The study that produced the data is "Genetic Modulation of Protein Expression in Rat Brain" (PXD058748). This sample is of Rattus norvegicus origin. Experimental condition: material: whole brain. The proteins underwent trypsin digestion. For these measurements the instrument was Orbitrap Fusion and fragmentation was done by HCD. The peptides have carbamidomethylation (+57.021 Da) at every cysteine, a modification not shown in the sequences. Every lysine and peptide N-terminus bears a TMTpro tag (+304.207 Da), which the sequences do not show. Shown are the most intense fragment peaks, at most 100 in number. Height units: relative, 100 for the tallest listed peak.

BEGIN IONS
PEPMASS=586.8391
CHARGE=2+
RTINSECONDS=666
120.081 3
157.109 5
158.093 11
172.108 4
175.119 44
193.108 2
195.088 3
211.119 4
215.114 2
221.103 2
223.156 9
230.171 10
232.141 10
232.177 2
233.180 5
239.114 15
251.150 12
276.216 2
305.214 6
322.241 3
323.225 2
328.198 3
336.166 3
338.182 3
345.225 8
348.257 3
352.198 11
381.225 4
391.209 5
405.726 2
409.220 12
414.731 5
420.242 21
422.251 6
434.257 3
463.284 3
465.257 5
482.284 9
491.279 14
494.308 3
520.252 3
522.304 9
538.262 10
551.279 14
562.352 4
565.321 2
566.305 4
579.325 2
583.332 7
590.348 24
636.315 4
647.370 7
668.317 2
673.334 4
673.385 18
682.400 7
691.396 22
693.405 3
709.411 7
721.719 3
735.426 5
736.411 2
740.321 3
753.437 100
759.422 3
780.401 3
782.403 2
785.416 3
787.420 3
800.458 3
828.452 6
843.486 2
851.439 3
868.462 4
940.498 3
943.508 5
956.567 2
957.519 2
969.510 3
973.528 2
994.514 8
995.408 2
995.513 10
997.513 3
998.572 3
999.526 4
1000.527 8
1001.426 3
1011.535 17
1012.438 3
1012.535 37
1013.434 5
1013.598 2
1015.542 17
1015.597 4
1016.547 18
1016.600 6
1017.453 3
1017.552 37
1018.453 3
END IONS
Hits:
#1 DAVTHIGR [99%]
PTMs: only the fixed ones | Formula: C44[13C]7H86N14[15N]2O15 | Theoretical neutral mass: 1171.6634 Da | Mass error: +0.2 ppm | Share of listed intensity explained: 54% | Backbone bonds with an ion: 7 of 7 | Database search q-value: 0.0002 | Neutral mass: 1171.664 Da | Order not fixed by the main ion series: none
Assignments: 157.109 [y1-H2O]; 158.093 [y1-NH3]; 175.119 [y1]; 211.119 [int. TH-CO]; 215.114 [y2-NH3]; 221.103 [int. TH-H2O]; 223.156 [int. HI-CO]; 232.141 [y2]; 239.114 [int. TH]; 251.150 [int. HI]; 305.214 [tag ion]; 328.198 [y3-NH3]; 338.182 [int. VTH]; 345.225 [y3]; 352.198 [int. THI]; 405.726 [b5-H2O^2]; 409.220 [int. AVTH]; 414.731 [b5^2]; 420.242 [b1]; 463.284 [a2]; 465.257 [y4-NH3]; 482.284 [y4]; 491.279 [b2]; 562.352 [a3]; 565.321 [y5-H2O]; 566.305 [y5-NH3]; 583.332 [y5]; 590.348 [b3]; 673.385 [b4-H2O]; 682.400 [y6]; 691.396 [b4]; 735.426 [y7-H2O]; 736.411 [y7-NH3]; 753.437 [y7]; 800.458 [a5]; 828.452 [b5]